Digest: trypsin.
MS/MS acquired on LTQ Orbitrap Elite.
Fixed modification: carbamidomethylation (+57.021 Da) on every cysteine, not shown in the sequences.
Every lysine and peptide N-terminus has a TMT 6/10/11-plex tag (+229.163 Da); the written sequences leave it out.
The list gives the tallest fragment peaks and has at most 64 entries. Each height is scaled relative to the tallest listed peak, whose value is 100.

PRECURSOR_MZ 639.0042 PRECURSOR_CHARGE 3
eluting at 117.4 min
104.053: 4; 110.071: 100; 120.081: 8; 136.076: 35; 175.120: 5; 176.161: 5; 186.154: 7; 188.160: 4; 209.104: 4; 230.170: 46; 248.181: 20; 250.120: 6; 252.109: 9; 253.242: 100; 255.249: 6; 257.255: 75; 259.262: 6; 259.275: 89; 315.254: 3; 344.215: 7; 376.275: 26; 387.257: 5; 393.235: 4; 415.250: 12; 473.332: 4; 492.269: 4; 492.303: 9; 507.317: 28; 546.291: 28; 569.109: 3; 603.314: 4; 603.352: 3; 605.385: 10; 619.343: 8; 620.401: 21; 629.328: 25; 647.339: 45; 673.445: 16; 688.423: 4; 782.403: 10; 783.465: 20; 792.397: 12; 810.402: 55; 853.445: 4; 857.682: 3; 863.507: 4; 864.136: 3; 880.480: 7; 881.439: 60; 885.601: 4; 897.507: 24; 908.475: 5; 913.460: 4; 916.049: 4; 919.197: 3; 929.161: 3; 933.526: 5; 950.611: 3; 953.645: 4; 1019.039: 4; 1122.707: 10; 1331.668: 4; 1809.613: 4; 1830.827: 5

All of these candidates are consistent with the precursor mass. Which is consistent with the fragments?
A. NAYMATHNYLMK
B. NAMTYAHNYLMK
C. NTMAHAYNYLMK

B, which is NAMTYAHNYLMK.

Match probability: 99%
Peak assignments: {"376.275": "y1", "507.317": "y2", "620.401": "y3", "783.465": "y4", "897.507": "y5", "344.215": "b1", "415.250": "b2", "546.291": "b3", "647.339": "b4", "810.402": "b5", "881.439": "b6", "880.480": "y5-17", "629.328": "b4-18", "792.397": "b5-18", "387.257": "a2", "619.343": "a4", "782.403": "a5", "853.445": "a6", "209.104": "AH internal", "252.109": "HN internal", "104.053": "imm. M", "110.071": "imm. H", "136.076": "imm. Y", "230.170": "cleaved tag"}